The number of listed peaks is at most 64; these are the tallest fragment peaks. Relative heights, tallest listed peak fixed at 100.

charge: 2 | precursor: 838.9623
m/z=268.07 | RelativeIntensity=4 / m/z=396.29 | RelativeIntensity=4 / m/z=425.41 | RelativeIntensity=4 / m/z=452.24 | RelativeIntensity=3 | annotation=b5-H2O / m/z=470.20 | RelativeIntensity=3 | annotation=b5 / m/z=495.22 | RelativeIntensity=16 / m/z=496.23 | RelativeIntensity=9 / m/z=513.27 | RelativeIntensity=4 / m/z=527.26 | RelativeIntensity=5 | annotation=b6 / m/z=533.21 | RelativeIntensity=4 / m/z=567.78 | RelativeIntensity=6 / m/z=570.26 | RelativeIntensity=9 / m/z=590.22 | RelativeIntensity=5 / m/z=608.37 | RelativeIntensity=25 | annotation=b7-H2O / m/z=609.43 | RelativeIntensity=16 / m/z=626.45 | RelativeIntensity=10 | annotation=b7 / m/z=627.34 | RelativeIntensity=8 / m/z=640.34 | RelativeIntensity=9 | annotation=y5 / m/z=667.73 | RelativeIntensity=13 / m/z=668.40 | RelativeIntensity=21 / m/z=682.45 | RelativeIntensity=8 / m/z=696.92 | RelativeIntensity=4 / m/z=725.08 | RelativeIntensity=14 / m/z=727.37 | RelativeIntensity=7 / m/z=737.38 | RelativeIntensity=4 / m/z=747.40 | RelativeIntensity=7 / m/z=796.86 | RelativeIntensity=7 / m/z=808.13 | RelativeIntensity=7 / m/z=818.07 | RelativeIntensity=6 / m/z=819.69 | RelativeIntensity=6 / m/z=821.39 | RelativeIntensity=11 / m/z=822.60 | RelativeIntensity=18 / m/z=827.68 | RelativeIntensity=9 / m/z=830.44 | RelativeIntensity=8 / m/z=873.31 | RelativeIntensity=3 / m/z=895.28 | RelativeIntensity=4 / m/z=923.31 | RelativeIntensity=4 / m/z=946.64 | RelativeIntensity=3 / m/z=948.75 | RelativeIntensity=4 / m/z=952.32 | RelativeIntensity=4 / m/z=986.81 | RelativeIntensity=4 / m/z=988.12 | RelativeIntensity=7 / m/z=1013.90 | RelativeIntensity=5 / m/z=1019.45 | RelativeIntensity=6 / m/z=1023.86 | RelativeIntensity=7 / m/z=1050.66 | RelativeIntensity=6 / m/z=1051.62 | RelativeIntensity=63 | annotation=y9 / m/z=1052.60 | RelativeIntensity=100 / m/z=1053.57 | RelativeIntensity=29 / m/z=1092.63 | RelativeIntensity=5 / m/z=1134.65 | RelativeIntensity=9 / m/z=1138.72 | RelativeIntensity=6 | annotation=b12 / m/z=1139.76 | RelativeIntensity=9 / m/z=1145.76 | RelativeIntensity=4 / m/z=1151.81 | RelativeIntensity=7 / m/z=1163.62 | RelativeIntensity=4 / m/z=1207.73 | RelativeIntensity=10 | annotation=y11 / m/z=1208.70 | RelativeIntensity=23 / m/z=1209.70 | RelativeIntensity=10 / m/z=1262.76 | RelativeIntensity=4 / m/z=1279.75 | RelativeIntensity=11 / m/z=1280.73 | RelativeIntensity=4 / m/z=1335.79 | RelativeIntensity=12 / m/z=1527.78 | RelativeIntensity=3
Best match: AITIAGVPQSVTEC[+57.0215]VK[+4.0251]
Assignment confidence: 0.80
Alternatives: something else (confidence 0.20)

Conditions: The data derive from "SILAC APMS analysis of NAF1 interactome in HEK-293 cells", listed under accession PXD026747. Sample from Homo sapiens. Experimental condition: strain: Flp-In T-REx 293; material: cells; time: 3 h induction. The peptides result from digestion with trypsin. The measurements were made on LTQ Orbitrap Elite. Fragments were measured at unit resolution, so match them within 0.5 m/z.